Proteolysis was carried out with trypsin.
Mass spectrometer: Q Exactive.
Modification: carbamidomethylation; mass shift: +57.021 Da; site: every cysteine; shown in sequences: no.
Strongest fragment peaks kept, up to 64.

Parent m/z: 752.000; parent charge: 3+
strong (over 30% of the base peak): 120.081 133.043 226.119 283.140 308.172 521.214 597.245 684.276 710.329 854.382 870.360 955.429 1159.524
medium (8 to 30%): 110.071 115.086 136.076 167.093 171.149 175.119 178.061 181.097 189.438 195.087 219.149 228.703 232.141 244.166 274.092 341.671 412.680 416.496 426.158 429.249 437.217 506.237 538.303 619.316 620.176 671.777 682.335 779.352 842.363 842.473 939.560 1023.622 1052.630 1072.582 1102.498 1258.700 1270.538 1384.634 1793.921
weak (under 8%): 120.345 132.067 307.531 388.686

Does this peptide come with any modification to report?
Negative.

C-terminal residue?
That is arginine (R).

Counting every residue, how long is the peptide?
It has 19 residues.

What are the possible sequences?
GHLECLCPQGFTGLYCEGR
Probability: 99%
Also possible: none close

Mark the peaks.
175.119 [y1], 232.141 [y2], 181.097 [y3++], 521.214 [y4], 684.276 [y5], 854.382 [y7], 955.429 [y8], 1102.498 [y9], 1159.524 [y10], 1384.634 [y12], 195.087 [b2], 308.172 [b3], 437.217 [b4], 597.245 [b5], 710.329 [b6], 870.360 [b7], 779.352 [y6-H2O], 167.093 [a2], 682.335 [a6], 842.363 [a7], 226.119 [PQ internal], 283.140 [PQG internal], 110.071 [immonium H], 120.081 [immonium F], 133.043 [immonium C(cam)], 136.076 [immonium Y]

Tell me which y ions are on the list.
y1, y2, y3, y4, y5, y7, y8, y9, y10 and y12.

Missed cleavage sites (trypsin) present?
The peptide contains none.

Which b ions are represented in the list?
b2, b3, b4, b5, b6 and b7.